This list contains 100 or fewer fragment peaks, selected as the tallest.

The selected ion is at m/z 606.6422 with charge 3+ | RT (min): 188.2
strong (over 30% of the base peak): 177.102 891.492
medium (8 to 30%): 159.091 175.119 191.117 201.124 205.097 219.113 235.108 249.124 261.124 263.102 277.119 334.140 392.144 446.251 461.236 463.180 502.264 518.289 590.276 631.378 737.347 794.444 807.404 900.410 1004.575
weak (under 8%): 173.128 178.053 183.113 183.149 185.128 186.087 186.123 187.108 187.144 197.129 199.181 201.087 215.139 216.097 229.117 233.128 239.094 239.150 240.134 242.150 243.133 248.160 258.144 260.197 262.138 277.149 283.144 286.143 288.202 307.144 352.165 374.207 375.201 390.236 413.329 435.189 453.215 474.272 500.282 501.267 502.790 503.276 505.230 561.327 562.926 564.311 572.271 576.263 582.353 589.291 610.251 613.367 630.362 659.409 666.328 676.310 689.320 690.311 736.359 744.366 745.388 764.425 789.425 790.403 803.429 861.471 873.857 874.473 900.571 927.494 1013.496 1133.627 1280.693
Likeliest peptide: GFFADFEIPYLQKDK (prob. 99%)
PTMs: none
Error: +0.7 ppm
Intensity explained: 46%
Protein match: ADP-ribosyl cyclase/cyclic ADP-ribose hydrolase 2 (Bst1, Q64277)
Protein positions: 197-211
Protein's organism: Mus musculus
Measured neutral mass: 1816.905 Da
Assigned peaks: 177.10 (a2), 187.11 (y3-17(2+)), 205.10 (b2), 262.14 (y2), 334.14 (FAD internal), 352.17 (b3), 374.21 (IPY internal), 390.24 (y3), 392.14 (DFE internal), 446.25 (y7(2+)), 463.18 (ADFE internal), 500.28 (y4-18), 501.27 (y4-17), 502.26 (PYLQ internal), 502.79 (y8(2+)), 505.23 (DFEI internal), 518.29 (y4), 613.37 (y5-18), 630.36 (PYLQK internal), 631.38 (y5), 745.39 (PYLQKD internal), 794.44 (y6), 807.40 (y13(2+)), 874.47 (y7-17), 891.49 (y7), 1004.58 (y8), 1133.63 (y9), 1280.69 (y10)

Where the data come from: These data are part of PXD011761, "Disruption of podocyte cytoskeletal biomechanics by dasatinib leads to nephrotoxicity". The sample is from Mus musculus. The study asks how the kinase inhibitor dasatinib injures kidney podocytes and causes glomerular toxicity. Differentiated, conditionally immortalized mouse podocytes were treated for 1 h with 2 µM dasatinib or DMSO vehicle (3 replicates each). Tyrosine-phosphorylated proteins were enriched and quantified by label-free spectral counting. Conditions of this sample: strain: conditionally immortalized mouse podocyte line; material: differentiated podocytes (cultured cells); treatment: dasatinib; dose: 2 µM; time: 1 h treatment; extract: phosphotyrosine immunoprecipitation, in-gel trypsin digest. Enzyme: trypsin. MS/MS acquired on Q Exactive.